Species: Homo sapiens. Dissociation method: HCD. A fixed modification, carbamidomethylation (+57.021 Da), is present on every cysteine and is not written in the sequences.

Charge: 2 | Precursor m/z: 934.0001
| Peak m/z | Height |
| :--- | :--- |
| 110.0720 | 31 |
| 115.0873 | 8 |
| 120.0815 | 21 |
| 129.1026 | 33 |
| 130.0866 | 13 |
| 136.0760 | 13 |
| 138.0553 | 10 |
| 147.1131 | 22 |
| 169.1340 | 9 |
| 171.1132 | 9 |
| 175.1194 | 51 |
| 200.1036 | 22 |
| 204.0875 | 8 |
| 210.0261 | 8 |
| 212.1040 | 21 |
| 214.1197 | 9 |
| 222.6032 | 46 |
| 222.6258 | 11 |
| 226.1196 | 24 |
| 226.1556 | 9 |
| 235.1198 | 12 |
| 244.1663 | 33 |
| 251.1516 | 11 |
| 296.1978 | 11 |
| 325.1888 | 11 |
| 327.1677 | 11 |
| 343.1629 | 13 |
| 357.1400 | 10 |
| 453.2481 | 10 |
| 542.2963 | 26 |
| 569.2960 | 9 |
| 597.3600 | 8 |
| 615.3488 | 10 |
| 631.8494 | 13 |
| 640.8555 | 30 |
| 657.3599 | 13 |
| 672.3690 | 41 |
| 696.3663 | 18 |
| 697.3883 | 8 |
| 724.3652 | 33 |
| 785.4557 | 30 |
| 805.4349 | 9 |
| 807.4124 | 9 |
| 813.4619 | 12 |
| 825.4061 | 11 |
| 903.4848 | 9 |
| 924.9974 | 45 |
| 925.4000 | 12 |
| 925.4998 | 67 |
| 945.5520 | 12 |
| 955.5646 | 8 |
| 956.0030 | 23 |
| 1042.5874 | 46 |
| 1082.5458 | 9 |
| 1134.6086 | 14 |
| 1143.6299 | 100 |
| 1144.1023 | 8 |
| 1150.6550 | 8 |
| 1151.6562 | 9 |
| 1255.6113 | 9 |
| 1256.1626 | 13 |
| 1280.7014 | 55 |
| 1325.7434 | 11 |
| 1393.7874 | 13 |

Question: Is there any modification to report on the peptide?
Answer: No modification to report.

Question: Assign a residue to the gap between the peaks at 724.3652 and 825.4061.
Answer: A difference of 101.0409 is observed; it matches threonine (T), residue mass 101.0477.

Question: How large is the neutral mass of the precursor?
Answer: 1865.986 Da; that is (m/z − 1.00728) times 2.

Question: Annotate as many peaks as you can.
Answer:
110.0720 imm(H)
171.1132 int GI
175.1194 y1
251.1516 int LH
327.1677 b4-H2O
569.2960 b6-H2O
615.3488 y5
631.8494 y12-H2O^2+
640.8555 y12^2+
672.3690 y6
696.3663 a7
697.3883 y13^2+
724.3652 b7
785.4557 y7
805.4349 y15^2+
807.4124 b8-H2O
825.4061 b8
924.9974 p-H2O^2+
925.4998 p-NH3^2+
955.5646 y9
1042.5874 y10
1082.5458 b11
1143.6299 y11
1280.7014 y12
1393.7874 y13

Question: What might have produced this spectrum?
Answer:
#1 VSASELHTSGILGPETLR (99%)

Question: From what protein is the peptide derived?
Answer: Epiplakin (EPPK1, P58107), residues 2717 to 2734.